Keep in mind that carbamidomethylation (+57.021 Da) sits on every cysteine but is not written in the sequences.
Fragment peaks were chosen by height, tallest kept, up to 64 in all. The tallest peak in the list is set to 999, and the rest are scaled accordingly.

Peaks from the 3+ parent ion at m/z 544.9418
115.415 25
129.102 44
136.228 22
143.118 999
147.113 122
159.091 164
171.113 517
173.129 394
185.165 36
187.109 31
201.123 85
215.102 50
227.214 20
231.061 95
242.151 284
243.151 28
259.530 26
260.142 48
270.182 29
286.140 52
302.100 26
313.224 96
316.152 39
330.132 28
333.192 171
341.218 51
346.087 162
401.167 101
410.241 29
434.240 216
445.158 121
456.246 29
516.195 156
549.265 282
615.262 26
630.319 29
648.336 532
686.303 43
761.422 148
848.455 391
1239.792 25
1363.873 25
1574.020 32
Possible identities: {"AVAVDDDVSIVDTWK": 0.99}
PTMs: none
Chemical formula: C72H113N17O26
Monoisotopic mass: 1631.8043 Da
Error: -0.4 ppm
Cleavages seen: 12 of 14
Ions assigned: y1-H2O (129.10), a2 (143.12), y1 (147.11), Imm-W (159.09), b2 (171.11), int(SI-CO) (173.13), int(VS) (187.11), int(SI) (201.12), int(VD) (215.10), int(DD) (231.06), b3 (242.15), int(VAV) (270.18), int(AVD) (286.14), a4 (313.22), int(VDT) (316.15), int(VDD) (330.13), y2 (333.19), b4 (341.22), int(DDD) (346.09), int(AVDD) (401.17), y3 (434.24), int(VDDD) (445.16), b5 (456.25), y4 (549.27), y5-H2O (630.32), y5 (648.34), b7 (686.30), y6 (761.42), y7 (848.46)

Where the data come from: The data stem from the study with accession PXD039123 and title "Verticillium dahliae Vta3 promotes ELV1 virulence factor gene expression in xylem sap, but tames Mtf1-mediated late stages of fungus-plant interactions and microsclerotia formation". Material from Verticillium dahliae JR2 was analysed. Sample details: strain: JR2; material: mycelium; medium: potato dextrose medium; time: 5 days growth; extract: GFP-Trap pull-down eluate. Proteolytic enzyme: trypsin. The instrument was Q Exactive HF. Multiply charged fragments may be listed at their singly charged m/z, since the data were charge-deconvoluted.